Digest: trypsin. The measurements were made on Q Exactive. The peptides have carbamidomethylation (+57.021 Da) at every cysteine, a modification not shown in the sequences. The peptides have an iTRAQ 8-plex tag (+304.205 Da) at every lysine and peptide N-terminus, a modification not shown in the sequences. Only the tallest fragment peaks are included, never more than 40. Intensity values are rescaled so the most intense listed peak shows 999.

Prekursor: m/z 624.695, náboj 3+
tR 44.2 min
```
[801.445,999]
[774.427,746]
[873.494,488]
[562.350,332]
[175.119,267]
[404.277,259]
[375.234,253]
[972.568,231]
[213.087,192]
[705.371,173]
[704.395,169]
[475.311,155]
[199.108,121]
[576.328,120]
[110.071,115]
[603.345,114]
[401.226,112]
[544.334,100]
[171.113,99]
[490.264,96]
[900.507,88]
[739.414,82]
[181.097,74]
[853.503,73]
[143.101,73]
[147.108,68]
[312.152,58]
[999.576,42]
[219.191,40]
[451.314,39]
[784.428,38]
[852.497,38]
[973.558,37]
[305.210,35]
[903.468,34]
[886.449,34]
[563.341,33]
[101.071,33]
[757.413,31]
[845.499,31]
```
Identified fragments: -
Interpretation: none found